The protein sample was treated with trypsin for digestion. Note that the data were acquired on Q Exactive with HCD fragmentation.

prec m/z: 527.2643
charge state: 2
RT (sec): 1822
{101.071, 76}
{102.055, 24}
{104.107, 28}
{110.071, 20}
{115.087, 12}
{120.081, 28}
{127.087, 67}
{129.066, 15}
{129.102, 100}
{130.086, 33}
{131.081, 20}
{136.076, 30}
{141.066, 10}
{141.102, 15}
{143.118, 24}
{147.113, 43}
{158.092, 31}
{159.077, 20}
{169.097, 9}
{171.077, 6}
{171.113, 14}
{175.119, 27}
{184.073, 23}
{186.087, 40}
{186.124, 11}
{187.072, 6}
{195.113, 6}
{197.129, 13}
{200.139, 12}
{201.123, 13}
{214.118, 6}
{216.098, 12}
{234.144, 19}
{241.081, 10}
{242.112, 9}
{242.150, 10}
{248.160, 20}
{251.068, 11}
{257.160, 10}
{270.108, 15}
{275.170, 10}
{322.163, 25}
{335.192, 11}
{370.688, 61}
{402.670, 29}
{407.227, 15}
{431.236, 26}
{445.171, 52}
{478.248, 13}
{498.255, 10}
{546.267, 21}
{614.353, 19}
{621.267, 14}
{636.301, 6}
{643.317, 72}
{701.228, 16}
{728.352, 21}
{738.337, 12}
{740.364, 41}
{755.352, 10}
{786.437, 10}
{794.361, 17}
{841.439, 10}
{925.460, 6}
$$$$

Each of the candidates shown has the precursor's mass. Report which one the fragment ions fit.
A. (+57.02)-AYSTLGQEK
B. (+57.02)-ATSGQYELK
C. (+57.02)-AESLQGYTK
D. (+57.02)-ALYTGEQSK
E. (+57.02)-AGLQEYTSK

(+57.02)-AGLQEYTSK, option E. Matched ions (b and y): 3 for A, 3 for B, 5 for C, 5 for D and 8 for E.

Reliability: fairly high, 85%
Fragment annotation: a1 = 101.071; E immonium = 102.055; b1 = 129.066; y1-H2O = 129.102; y1-NH3 = 130.086; Y immonium = 136.076; y1 = 147.113; a2 = 158.092; b2 = 186.087; y2 = 234.144; y3 = 335.192; y4 = 498.255; y6 = 755.352; y8 = 925.460